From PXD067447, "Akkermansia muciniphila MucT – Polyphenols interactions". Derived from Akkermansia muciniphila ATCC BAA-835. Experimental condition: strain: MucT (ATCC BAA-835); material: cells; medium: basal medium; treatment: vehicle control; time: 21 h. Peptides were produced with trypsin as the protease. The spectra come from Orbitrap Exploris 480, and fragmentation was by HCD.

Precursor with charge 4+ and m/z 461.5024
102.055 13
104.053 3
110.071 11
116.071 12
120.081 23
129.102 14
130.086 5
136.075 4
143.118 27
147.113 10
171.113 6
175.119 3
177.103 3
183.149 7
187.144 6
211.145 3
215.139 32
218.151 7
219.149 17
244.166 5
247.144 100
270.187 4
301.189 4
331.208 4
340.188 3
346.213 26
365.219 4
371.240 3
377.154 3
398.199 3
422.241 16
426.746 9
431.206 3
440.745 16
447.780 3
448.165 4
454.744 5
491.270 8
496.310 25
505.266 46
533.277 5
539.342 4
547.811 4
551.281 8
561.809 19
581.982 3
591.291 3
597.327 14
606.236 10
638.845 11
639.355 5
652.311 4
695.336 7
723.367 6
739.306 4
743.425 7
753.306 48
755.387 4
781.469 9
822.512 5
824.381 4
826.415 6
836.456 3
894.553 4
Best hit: FYNGEQIPLELHKVR
Reliability: 99%
Modified residues: none | Share of listed intensity explained: 15% | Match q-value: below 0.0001 | From protein: Tryptophanase (Amuc_1995, B2UP35) | Protein's organism: Akkermansia muciniphila | Neutral mass: 1841.980 Da | Residues the ladder does not order: F1-Q6, E10-L11, H12-V14
Peak annotations: imm(E) 102.06, imm(H) 110.07, imm(F) 120.08, imm(Y) 136.08, y1 175.12, y8^3 331.21, y7^2 447.78, y8^2 496.31, y4 539.34, b6 739.31, y6 781.47, y7 894.55